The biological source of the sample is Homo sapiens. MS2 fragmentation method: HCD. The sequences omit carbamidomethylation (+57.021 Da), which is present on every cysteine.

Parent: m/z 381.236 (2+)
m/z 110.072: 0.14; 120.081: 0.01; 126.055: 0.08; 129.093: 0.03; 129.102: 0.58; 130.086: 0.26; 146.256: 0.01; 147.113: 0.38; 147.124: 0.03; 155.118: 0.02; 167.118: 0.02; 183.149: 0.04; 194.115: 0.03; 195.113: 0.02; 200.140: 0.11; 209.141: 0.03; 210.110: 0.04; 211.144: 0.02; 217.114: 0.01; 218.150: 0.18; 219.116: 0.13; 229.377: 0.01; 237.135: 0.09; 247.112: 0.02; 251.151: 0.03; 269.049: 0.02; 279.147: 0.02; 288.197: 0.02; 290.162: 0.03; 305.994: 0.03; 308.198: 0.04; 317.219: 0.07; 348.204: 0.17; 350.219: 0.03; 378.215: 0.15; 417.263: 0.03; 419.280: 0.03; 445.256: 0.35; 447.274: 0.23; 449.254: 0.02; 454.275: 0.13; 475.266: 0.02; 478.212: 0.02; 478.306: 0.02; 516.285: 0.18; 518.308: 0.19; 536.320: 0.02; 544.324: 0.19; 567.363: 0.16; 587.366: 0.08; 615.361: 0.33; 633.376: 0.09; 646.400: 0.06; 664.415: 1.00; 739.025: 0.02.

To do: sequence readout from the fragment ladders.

Precursor m/z 381.236, charge 2+, neutral mass 760.457 Da.

y ladder from the C-terminus, baseline water + proton = 19.018:
y1 147.113: +128.095 = K
y2 218.150: +71.037 = A
y3 317.219: +99.069 = V
y4 454.275: +137.056 = H
y5 567.363: +113.088 = L/I
y6 664.415: +97.052 = P
Intact peptide (MH+) less the final y ion: 97.05 = P

b series (read from the N-terminus; start 1.007, a proton):
b2 195.113: +194.106 = maybe P + P
b3 308.198: +113.085 = L/I
b4 445.256: +137.058 = H
b5 544.324: +99.068 = V
b6 615.361: +71.037 = A
From the last b ion up to MH+ less water: 128.09 = K

Spectrum assigned to PPLHVAK (calc. 760.460 Da). The steps do not tell L from I, so the letters chosen there are not shown by the ladders.

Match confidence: 0.99
Fragment matches:
110.07: immonium H
129.10: y1-H2O
130.09: y1-NH3
147.11: y1
167.12: a2
183.15: internal PL-CO
195.11: b2
200.14: y2-H2O
209.14: internal HV-CO
211.14: internal PL
218.15: y2
237.14: internal HV
251.15: internal LH
308.20: b3
317.22: y3
348.20: internal PLH
350.22: internal LHV
417.26: a4
445.26: b4
447.27: internal PLHV
454.28: y4
518.31: internal PLHVA
544.32: b5
567.36: y5
587.37: a6
615.36: b6
664.42: y6